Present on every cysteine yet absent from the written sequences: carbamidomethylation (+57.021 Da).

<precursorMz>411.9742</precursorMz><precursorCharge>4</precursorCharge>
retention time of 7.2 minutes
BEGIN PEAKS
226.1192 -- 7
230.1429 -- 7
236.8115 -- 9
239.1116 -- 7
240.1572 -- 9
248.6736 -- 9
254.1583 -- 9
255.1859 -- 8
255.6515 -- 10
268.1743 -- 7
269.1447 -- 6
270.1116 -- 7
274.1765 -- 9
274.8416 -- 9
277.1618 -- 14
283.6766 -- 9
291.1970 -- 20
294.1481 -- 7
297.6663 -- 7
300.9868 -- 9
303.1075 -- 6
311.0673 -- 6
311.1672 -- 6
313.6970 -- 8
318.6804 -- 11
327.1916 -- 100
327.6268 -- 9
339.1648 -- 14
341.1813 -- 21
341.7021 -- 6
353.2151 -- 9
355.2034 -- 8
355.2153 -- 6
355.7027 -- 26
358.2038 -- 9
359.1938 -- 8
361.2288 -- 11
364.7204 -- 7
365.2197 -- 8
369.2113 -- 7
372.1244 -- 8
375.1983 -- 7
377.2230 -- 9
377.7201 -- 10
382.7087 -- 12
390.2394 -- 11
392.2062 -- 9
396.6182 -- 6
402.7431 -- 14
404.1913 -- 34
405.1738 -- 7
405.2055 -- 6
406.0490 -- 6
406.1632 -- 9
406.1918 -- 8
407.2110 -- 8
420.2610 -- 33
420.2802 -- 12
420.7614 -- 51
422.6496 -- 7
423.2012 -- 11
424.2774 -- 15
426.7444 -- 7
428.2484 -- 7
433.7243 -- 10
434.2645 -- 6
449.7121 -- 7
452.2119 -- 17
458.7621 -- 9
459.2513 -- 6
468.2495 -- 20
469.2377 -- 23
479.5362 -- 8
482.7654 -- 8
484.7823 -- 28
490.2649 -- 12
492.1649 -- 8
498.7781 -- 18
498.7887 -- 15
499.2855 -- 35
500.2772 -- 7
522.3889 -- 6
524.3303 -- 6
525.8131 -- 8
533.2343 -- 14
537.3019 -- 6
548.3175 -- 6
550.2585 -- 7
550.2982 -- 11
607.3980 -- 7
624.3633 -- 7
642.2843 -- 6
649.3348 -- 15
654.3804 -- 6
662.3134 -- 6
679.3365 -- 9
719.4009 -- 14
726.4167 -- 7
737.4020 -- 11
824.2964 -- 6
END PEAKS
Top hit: RRKPDTIEVQQM(ox)K
Certainty: very high, 99%
Also possible: nothing close
Modified residues: oxidation on M12
Formula: C68H121N23O22S
Calculated monoisotopic mass: 1643.8777 Da
Share of listed intensity explained: 23%
Stretches of unproven order: R1-D5, M12-K13
Annotation: {"294.1481": "y2", "550.2585": "y4", "649.3348": "y5", "327.1916": "b5^2", "377.7201": "b6^2", "434.2645": "b7^2", "498.7781": "b8^2", "548.3175": "b9^2", "405.1738": "y3-NH3", "533.2343": "y4-NH3", "424.2774": "b3-NH3", "318.6804": "b5-NH3^2", "737.4020": "b6-NH3", "369.2113": "b6-NH3^2", "490.2649": "b8-NH3^2", "341.1813": "int(KPD)"}

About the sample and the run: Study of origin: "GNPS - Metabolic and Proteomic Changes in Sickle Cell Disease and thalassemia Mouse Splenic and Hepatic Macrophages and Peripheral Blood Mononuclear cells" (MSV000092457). Sample from Mus musculus. Recorded for this sample: material: spleen macrophages; health: beta-thalassemia; genotype: Hbbth3/+ (heterozygous beta1/beta2 globin deletion). The proteins underwent trypsin digestion. Data acquired on timsTOF Pro 2.